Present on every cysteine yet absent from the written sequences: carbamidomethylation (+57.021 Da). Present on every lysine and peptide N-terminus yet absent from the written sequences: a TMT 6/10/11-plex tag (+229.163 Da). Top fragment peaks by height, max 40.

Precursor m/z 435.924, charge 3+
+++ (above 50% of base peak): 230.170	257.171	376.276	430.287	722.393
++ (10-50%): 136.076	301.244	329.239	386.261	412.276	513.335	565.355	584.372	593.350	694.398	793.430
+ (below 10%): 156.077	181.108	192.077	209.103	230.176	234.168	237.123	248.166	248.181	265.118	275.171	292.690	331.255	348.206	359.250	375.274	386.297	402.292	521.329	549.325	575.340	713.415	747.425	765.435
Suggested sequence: VTYEAHK 99%
PTMs: only the fixed ones; Elemental formula: C54[13C]8H98N12[15N]2O16; Monoisotopic mass: 1304.7494 Da; Share of listed intensity explained: 91%; Cleavages seen: 6 of 6; Protein match: Neurobeachin (Nbea, A0A8I6AP41); Residues: 941-947; Stretches of unproven order: none
Fragment matches:
- immonium Y, 136.08
- internal-AH-CO, 181.11
- internal-AH, 209.10
- whole tag, 230.17
- internal-TY-CO, 237.12
- y2 2+, 257.17
- internal-TY, 265.12
- y3 2+, 292.69
- a1, 301.24
- b1, 329.24
- y4-H2O 2+, 348.21
- y1-NH3, 359.25
- y1, 376.28
- a2, 402.29
- b2-H2O, 412.28
- b2, 430.29
- y2, 513.34
- a3, 565.36
- b3-H2O, 575.34
- y3, 584.37
- b3, 593.35
- a4, 694.40
- y4, 713.42
- b4, 722.39
- a5, 765.44
- b5, 793.43

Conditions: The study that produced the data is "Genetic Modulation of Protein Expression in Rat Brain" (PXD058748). The biological source of the sample is Rattus norvegicus. Experimental condition: material: whole brain. Enzyme used for proteolysis: trypsin. Precursors were fragmented using HCD; instrument: Orbitrap Fusion.